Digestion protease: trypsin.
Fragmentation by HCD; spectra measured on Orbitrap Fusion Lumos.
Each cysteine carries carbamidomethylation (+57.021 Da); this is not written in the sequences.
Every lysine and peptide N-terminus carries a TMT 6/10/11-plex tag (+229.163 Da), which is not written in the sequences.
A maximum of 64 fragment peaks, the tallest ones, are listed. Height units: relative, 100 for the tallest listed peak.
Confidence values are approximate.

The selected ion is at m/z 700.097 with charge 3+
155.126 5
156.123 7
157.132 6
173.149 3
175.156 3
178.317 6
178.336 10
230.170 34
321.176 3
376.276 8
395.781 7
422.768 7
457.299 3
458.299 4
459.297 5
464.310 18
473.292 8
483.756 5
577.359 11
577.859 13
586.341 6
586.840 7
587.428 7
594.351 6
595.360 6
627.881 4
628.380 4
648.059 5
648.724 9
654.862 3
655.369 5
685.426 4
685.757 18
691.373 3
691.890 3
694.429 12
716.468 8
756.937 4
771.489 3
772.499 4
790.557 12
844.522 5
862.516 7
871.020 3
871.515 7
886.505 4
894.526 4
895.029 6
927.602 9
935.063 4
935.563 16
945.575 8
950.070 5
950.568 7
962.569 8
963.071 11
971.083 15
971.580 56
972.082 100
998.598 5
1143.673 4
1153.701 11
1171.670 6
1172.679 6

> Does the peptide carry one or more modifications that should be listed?
No modifications to list.

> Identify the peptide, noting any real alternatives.
KEQTPEHGKK [0.99]

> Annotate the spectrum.
230.170 (whole tag) | 376.276 (y1) | 395.781 (y3++) | 422.768 (b3++) | 464.310 (y4++) | 473.292 (b4++) | 577.359 (y6++) | 577.859 (y6++ isotope) | 586.341 (b6++) | 586.840 (b6++ isotope) | 587.428 (b1) | 627.881 (y7++) | 628.380 (y7++ isotope) | 654.862 (b7++) | 655.369 (b7++ isotope) | 716.468 (b2) | 790.557 (y3) | 844.522 (b3) | 945.575 (b4) | 1143.673 (a6) | 1153.701 (y6) | 1171.670 (b6) | 1172.679 (b6 isotope)

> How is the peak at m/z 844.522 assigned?
m/z 844.522 is labelled b3, which refers to the first 3 residues (KEQ), charge 1+.

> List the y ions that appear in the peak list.
y1, y3, y4, y6 and y7.

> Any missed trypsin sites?
After K1 and K9; 2 in total.